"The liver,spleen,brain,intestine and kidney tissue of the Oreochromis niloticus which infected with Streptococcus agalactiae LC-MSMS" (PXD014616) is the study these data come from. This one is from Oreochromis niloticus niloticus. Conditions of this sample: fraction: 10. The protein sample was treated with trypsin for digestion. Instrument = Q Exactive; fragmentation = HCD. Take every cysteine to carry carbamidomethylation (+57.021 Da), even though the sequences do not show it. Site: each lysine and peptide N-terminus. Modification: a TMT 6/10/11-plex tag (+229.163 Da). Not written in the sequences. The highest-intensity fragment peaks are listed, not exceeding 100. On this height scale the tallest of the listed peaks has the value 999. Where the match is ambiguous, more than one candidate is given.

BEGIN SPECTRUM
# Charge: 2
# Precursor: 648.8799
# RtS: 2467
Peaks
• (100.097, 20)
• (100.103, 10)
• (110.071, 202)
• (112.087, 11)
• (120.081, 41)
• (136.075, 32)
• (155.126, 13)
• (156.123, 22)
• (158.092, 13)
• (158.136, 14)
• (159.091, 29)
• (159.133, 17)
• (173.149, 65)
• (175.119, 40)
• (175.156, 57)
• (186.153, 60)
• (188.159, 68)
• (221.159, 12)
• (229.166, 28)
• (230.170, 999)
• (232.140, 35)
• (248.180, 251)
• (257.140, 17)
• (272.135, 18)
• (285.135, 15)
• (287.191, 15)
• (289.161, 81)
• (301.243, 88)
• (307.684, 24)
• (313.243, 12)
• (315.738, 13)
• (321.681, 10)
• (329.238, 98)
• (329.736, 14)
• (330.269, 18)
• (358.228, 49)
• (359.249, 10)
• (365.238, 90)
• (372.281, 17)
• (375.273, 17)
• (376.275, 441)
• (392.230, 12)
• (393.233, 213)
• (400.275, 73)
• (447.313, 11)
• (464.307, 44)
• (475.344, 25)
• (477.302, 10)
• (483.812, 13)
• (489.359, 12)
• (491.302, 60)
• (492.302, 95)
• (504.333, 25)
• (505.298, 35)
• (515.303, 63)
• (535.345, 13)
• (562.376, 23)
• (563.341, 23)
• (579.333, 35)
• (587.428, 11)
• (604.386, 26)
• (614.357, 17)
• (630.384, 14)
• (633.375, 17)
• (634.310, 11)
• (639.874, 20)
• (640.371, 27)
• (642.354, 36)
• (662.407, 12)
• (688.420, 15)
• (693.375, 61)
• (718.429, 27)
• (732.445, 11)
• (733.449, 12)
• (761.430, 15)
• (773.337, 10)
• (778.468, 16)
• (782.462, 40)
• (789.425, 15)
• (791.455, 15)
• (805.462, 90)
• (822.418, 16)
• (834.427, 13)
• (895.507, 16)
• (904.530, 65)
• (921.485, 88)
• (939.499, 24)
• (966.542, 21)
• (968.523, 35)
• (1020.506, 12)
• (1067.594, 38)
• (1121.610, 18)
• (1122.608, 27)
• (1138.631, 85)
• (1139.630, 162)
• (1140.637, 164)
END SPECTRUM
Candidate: YVSNIDK
Conf.: very high, 99%
Mods: only the fixed ones
Chemical formula: C53[13C]8H99N11[15N]2O17
Precursor mass error: -3.0 ppm
Cleavages seen: 6 of 6
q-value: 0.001
Protein: Ubiquitin carboxyl-terminal hydrolase (USP5, I3K5G9)
Protein positions: 352-358
Order not fixed by the main ion series: none
Labelled peaks: 376.275 (y(1)), 491.302 (y(2)), 604.386 (y(3)), 718.429 (y(4)), 805.462 (y(5)), 904.530 (y(6)), 393.233 (b(1)), 492.302 (b(2)), 579.333 (b(3)), 693.375 (b(4)), 921.485 (b(6)), 359.249 (y(1)-NH3), 365.238 (a(1)), 464.307 (a(2)), 639.874 (precursor-H2O++), 640.371 (precursor-NH3++), 136.075 (Y immonium), 230.170 (cleaved tag)